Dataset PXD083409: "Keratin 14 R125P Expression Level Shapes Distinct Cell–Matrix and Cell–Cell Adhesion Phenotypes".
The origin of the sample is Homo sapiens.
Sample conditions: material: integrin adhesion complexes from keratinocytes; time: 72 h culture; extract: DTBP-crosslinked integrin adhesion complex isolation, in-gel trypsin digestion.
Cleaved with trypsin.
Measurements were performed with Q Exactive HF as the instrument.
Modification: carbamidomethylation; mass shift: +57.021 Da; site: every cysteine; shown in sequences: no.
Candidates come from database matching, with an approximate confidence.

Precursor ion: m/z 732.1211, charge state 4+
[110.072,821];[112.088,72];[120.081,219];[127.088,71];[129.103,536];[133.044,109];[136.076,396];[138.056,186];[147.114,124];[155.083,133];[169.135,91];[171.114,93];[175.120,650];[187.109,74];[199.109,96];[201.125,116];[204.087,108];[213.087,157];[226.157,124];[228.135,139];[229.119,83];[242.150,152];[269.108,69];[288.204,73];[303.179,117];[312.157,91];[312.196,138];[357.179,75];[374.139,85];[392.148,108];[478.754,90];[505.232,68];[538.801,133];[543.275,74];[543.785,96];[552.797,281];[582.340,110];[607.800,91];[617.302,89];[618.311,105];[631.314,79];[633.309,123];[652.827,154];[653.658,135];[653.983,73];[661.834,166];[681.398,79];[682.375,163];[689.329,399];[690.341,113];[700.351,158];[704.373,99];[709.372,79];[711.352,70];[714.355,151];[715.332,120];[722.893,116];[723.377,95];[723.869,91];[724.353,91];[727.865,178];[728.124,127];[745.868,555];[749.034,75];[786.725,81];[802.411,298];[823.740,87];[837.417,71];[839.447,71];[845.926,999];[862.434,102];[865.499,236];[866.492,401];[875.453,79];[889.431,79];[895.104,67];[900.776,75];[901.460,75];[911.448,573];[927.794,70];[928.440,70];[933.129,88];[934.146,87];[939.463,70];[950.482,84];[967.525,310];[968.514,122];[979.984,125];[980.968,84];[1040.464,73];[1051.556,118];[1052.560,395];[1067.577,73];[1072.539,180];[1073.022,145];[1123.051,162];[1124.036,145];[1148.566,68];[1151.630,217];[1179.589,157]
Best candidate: KPDVQLTGQHMSIIYEETNTPRPDR [99%]
Mods: none; Chemical formula: C125H201N37O42S; Source protein: Laminin subunit alpha-3 (LAMA3, Q16787); Location: 1555-1579; Precursor neutral mass: 2924.455 Da
Assignments:
- y1, 175.120
- y8(2+), 478.754
- y9(2+), 543.275
- y10(2+), 607.800
- y11(2+), 689.329
- y12(2+), 745.868
- y13(2+), 802.411
- y14(2+), 845.926
- y15(2+), 911.448
- y16(2+), 979.984
- y16(3+), 653.658
- y19(2+), 1123.051
- y19(3+), 749.034
- y20(2+), 1179.589
- y20(3+), 786.725
- y22(3+), 862.434
- y23(3+), 900.776
- y24(3+), 933.129
- b2, 226.157
- b6, 681.398
- b9, 967.525
- b10(2+), 552.797
- b11(2+), 618.311
- b12(2+), 661.834
- y8-NH3, 939.463
- y14-NH3(2+), 837.417
- b10-H2O(2+), 543.785
- b12-H2O(2+), 652.827
- b13-H2O(2+), 709.372
- precursor-NH3(4+), 727.865
- int TP-CO, 171.114
- int TP, 199.109
- int SI, 201.125
- int PD, 213.087
- int VQ, 228.135
- int QL, 242.150
- int HM, 269.108
- int PDV, 312.157
- imm H, 110.072
- imm R-NH3, 112.088
- imm Y, 136.076